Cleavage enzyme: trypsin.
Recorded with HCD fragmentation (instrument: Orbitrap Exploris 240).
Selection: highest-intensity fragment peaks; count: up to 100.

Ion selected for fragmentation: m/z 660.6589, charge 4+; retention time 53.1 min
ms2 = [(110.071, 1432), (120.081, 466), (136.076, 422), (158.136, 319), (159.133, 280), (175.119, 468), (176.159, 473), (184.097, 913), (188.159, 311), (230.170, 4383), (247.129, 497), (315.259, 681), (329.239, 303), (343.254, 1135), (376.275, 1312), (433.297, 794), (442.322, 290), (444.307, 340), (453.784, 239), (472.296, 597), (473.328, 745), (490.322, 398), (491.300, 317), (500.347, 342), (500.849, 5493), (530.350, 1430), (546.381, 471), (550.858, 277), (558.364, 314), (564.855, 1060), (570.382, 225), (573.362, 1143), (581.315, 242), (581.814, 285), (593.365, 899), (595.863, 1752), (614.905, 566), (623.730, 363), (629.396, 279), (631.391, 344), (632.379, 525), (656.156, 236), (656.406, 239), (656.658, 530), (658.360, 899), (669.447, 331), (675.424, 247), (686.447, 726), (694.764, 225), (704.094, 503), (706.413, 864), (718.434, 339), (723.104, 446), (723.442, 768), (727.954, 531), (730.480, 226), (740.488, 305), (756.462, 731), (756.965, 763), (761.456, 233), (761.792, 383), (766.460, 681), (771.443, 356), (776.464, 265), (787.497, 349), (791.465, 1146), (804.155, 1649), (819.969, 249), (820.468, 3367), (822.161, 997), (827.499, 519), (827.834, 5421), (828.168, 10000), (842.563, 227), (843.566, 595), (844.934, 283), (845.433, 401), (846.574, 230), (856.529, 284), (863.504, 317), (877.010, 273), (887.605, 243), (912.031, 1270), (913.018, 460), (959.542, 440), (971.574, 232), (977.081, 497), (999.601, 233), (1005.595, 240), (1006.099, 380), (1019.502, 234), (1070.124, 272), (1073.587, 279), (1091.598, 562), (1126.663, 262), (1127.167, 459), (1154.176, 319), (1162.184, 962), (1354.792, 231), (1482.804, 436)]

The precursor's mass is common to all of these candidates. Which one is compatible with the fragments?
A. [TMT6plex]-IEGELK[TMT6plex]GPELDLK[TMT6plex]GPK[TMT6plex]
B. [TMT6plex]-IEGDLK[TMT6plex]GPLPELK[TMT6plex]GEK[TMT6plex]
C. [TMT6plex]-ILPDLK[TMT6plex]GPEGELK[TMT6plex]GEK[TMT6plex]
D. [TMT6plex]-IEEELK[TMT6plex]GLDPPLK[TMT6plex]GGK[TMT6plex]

A.

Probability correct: 0.99
Fragment annotation:
376.275 y1
473.328 y2
530.350 y3
887.605 y4
444.307 y4++
500.849 y5++
558.364 y6++
614.905 y7++
727.954 y9++
756.462 y10++
623.730 y11+++
723.442 y14+++
766.460 y15+++
343.254 b1
472.296 b2
658.360 b4
771.443 b5
564.855 b6++
593.365 b7++
706.413 b9++
820.468 b11++
877.010 b12++
704.094 b13+++
723.104 b14+++
315.259 a1
656.156 parent-H2O++++
656.406 parent-NH3++++
230.170 intact tag
656.658 parent-NH3++++ M+1
756.965 y10++ M+1